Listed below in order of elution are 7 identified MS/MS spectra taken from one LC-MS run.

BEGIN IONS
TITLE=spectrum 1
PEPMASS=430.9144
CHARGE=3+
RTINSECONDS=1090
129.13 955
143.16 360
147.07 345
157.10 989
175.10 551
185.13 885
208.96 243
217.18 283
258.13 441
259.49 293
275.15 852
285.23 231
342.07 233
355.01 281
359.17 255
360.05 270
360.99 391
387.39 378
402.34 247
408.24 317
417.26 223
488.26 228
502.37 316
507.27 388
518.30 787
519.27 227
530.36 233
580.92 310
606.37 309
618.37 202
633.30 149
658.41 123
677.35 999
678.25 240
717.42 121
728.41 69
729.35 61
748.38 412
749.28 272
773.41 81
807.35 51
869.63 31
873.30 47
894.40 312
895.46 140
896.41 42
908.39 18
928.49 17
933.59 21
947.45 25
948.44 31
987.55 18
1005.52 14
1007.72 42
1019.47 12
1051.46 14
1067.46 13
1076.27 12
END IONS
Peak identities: a2 at 147.07 | y1-18 or b2-18 at 157.10 | y1 or b2 at 175.10 | b4(2+) or y3(2+) at 208.96 | b7(2+) at 387.39 | y3 at 417.26 | y8(2+) or b9(2+) at 502.37 | y4 at 518.30 | y4 M+1 at 519.27 | b7 at 773.41
First choice: ACLKILMTELR
Posterior probability: 0.90
Other candidates: none found
Protein match: DmX-like protein 2 (DMXL2, Q8TDJ6); Observed mass: 1289.721 Da

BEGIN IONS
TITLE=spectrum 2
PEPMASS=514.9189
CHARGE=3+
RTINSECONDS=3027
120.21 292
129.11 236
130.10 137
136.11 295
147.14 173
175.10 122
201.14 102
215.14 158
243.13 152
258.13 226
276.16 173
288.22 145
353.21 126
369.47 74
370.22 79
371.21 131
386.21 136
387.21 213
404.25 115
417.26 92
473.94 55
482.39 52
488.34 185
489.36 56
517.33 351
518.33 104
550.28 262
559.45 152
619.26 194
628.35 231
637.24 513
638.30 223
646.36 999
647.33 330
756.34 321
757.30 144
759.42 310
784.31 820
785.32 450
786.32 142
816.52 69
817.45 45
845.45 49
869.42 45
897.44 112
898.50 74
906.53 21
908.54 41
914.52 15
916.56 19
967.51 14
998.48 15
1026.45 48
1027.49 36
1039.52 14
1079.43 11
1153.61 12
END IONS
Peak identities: Imm-F at 120.21 | y1-18 at 129.11 | Imm-Y at 136.11 | y1 at 147.14 | y2-18 at 258.13 | y2 at 276.16 | y6-18(2+) at 371.21 | y3-18 at 386.21 | y3-17 at 387.21 | y3 at 404.25 | b3-18 at 417.26 | y8-18(2+) at 488.34 | y4 at 517.33 | y4 M+1 at 518.33 | b4 at 550.28 | b5-18 at 619.26 | y5-18 at 628.35 | b5 at 637.24 | b5 M+1 at 638.30 | y5 at 646.36 | y5 M+1 at 647.33 | y6 at 759.42 | b6 at 784.31 | b6 M+1 at 785.32 | a7 at 869.42 | b7 at 897.44 | b7 M+1 at 898.50 | y7 at 906.53 | b8 at 1026.45 | b8 M+1 at 1027.49
First choice: DRYDSFIELQEK
Posterior probability: 0.90
Other candidates: none found
Calculated monoisotopic mass: 1541.7362 Da; Mass error: -0.9 ppm; Observed mass: 1541.735 Da; Stretches of unproven order: D1-D4

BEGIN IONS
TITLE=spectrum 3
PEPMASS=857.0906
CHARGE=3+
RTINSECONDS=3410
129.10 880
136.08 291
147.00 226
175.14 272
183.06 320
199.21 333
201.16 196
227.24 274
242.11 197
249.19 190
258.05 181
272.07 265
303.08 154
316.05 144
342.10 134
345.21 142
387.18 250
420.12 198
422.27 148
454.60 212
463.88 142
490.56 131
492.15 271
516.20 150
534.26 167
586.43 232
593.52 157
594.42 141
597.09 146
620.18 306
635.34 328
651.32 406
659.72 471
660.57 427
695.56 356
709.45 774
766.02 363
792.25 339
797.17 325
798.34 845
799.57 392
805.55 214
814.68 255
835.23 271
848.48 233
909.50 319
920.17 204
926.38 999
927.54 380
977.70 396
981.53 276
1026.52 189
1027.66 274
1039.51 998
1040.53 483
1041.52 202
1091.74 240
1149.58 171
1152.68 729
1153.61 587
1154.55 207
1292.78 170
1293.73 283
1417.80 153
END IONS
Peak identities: y1-18 at 129.10 | Imm-Y at 136.08 | y1 at 147.00 | y3(2+) at 175.14 | b3 at 345.21 | y4 at 420.12 | y8(2+) at 463.88 | b4 at 492.15 | y5-18 at 516.20 | y5 at 534.26 | b5 at 620.18 | y6 at 635.34 | b11(2+) at 659.72 | b12(2+) at 709.45 | b13(2+) at 766.02 | y7 at 798.34 | y21(3+) at 814.68 | y8 at 926.38 | y8 M+1 at 927.54 | y9 at 1039.51 | y9 M+1 at 1040.53 | y10 at 1152.68 | y10 M+1 at 1153.61
First choice: KTDFKPEDENNVLIQYTNACVK
Posterior probability: 0.90
Other candidates: none found
Protein match: Exocyst complex component 5 (EXOC5, O00471); Observed mass: 2568.250 Da

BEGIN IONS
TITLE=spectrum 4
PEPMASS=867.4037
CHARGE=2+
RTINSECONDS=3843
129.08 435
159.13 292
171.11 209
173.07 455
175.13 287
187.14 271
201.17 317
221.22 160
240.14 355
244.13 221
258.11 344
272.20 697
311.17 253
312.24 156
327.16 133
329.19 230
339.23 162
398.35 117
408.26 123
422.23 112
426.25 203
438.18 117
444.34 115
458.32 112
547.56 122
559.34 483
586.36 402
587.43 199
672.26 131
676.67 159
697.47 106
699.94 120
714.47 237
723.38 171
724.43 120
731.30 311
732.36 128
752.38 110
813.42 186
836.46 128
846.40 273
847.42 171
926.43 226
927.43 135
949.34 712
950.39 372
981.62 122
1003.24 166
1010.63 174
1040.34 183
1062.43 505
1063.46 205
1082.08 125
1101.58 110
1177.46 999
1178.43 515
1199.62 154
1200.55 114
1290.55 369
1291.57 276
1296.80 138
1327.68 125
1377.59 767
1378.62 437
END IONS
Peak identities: b2 at 171.11 | y1 at 175.13 | b3-18 at 240.14 | b3 at 258.11 | y2 at 272.20 | a4 at 329.19 | b4-18 at 339.23 | b5-18 at 426.25 | b5 at 444.34 | y4 at 458.32 | y5 at 559.34 | b7 at 672.26 | y7 at 731.30 | y7 M+1 at 732.36 | y8 at 846.40 | y8 M+1 at 847.42 | y9 at 949.34 | y9 M+1 at 950.39 | y10 at 1062.43 | y10 M+1 at 1063.46 | y11 at 1177.46 | y11 M+1 at 1178.43 | y12 at 1290.55 | y12 M+1 at 1291.57 | y13 at 1377.59 | y13 M+1 at 1378.62
First choice: LGSVSLDLCDGDTGEPR
Posterior probability: 0.90
Other candidates: none found
Protein match: eEF1A lysine and N-terminal methyltransferase (METTL13, Q8N6R0); Observed mass: 1732.793 Da

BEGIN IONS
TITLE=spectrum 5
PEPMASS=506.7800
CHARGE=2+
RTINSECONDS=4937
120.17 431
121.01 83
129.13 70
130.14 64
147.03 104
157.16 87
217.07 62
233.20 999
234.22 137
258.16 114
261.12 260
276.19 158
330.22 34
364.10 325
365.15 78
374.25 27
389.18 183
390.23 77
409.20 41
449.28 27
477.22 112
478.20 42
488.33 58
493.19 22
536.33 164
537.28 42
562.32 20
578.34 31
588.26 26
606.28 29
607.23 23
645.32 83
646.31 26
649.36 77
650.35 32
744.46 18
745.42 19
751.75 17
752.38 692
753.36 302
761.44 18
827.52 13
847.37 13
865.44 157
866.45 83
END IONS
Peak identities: y1-18 at 129.13 | y1 at 147.03 | a2 at 233.20 | y2-18 at 258.16 | b2 at 261.12 | y2 at 276.19 | b3 at 364.10 | b3 M+1 at 365.15 | y3 at 389.18 | a4 at 449.28 | b4 at 477.22 | b4 M+1 at 478.20 | y4 at 536.33 | y4 M+1 at 537.28 | b5-18 at 606.28 | y5 at 649.36 | y5 M+1 at 650.35 | y6 at 752.38 | y6 M+1 at 753.36 | y7 at 865.44 | b7 at 866.45
First choice: FLCIFLEK
Posterior probability: 0.90
Other candidates: none found
Protein match: DNA-dependent protein kinase catalytic subunit (PRKDC, P78527); Observed mass: 1011.545 Da

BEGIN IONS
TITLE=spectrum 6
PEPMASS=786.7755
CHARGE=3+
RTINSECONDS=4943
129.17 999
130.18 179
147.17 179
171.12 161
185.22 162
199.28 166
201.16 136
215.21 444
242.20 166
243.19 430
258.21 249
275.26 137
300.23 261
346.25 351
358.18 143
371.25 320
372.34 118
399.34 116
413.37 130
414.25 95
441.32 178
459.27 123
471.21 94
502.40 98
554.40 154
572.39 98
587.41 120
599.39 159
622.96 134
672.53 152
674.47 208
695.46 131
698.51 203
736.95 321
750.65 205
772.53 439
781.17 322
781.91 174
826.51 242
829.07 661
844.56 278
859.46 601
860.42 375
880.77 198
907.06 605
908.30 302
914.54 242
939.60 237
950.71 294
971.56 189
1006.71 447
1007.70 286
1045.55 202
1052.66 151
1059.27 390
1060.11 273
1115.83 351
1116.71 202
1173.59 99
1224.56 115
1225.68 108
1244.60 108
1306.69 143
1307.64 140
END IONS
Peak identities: y1-18 at 129.17 | y1 at 147.17 | b2 at 242.20 | y2-17 at 258.21 | y2 at 275.26 | b5(2+) at 300.23 | y3 at 346.25 | b3 at 371.25 | y15(3+) at 554.40 | y16(3+) at 587.41 | b5 at 599.39 | b19(3+) at 695.46 | b6 at 698.51 | b13(2+) at 750.65 | p-18(3+) at 781.17 | b7 at 826.51 | y8 at 859.46 | y8 M+1 at 860.42 | y16(2+) at 880.77 | b8 at 939.60 | y9 at 1006.71 | y9 M+1 at 1007.70 | b9 at 1052.66 | y19(2+) at 1059.27 | y20(2+) at 1115.83 | y12 at 1306.69 | y12 M+1 at 1307.64
First choice: KLEEVVQILGDKFPCTLVAQK
Posterior probability: 0.90
Other candidates: none found
Protein match: Inosine triphosphate pyrophosphatase (ITPA, Q9BY32); Observed mass: 2357.305 Da

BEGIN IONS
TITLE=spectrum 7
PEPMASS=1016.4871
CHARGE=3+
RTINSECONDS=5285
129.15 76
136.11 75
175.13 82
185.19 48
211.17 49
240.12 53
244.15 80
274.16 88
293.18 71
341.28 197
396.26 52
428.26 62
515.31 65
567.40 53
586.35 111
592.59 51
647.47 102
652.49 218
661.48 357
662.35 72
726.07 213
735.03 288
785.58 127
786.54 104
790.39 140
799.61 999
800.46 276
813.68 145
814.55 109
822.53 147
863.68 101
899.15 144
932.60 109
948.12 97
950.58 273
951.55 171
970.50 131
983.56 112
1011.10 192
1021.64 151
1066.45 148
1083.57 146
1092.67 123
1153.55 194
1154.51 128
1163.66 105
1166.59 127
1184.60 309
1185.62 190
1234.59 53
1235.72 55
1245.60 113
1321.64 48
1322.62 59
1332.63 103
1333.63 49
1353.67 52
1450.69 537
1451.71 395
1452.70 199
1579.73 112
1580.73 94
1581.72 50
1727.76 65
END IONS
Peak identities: Imm-Y at 136.11 | y1 at 175.13 | y2 at 274.16 | b11(2+) or b17(3+) at 661.48 | y13(2+) at 726.07 | b12(2+) at 735.03 | b13(2+) at 799.61 | y16(2+) at 932.60 | b16(2+) at 948.12 | b8 at 970.50 | y9 at 1066.45 | b9 at 1083.57 | y10 at 1153.55 | y10 M+1 at 1154.51 | b10-18 at 1166.59 | b10 at 1184.60 | b10 M+1 at 1185.62 | b11 at 1321.64 | y12 at 1353.67 | y13 at 1450.69 | y13 M+1 at 1451.71 | y14 at 1579.73 | y14 M+1 at 1580.73
First choice: AYYRGDIMITHFEPSISFEGLCNEVR
Posterior probability: 0.90
Other candidates: none found
Protein match: Protein kinase C iota type (PRKCI, P41743); Observed mass: 3046.439 Da

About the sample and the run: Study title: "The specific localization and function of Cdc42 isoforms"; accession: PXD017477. The sample originates from Homo sapiens. The study asks whether the two splice isoforms of CDC42, the ubiquitous (CDC42u) and the brain isoform (CDC42b), bind different partners. GFP-tagged constitutively active forms of each isoform, and a GFP-only control, were expressed in HEK cells and pulled down with GFP-Trap beads. Co-precipitated proteins were identified by LC-MS/MS with 4 replicates per condition. Sample conditions: strain: HEK; material: cell lysate; extract: GFP-Trap immunoprecipitation, on-bead trypsin/LysC digest; time: 2 days after transfection. Proteins were proteolysed with trypsin. Spectra were acquired by HCD fragmentation; the instrument was Orbitrap Fusion. Expect fragment mass errors of up to 0.5 m/z.